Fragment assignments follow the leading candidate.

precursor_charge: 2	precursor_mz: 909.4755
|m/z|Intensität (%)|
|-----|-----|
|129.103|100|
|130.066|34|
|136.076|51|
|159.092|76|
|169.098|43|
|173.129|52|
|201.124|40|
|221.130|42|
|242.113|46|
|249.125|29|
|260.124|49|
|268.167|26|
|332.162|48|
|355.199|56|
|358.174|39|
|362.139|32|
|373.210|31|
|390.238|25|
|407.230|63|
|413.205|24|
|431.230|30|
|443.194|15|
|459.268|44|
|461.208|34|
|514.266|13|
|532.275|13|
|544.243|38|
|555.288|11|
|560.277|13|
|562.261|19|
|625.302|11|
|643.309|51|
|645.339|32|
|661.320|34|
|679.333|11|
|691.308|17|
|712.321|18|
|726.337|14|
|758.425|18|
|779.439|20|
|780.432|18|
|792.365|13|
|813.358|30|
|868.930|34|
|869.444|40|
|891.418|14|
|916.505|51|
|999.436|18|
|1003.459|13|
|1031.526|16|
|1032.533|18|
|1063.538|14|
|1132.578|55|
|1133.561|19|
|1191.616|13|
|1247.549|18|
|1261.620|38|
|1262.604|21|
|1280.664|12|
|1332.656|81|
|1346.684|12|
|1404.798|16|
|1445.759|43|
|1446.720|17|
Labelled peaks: 159.092 imm. W; 242.113 b3-H2O; 260.124 b3; 355.199 b4-H2O; 373.210 b4; 459.268 y4; 645.339 y5; 758.425 y6; 916.505 y8; 1031.526 y9; 1032.533 y9 M+1; 1132.578 y10; 1261.620 y11; 1332.656 y12
Possible peptides:
- SATIIAETDGTLWGVQR (99%)
Modifications: none
Explained intensity: 31%
Bonds covered: 10 of 16
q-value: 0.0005
From protein: cGMP-dependent protein kinase (PKG, Q8I719)
Species: Plasmodium falciparum
Order taken from the database: S1-T3, G10-T11, G14-R17

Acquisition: The sample comes from Plasmodium falciparum 3D7. Recorded for this sample: strain: 3D7. Proteins were subjected to digestion with trypsin. Fragmentation by HCD; spectra measured on Q Exactive HF-X.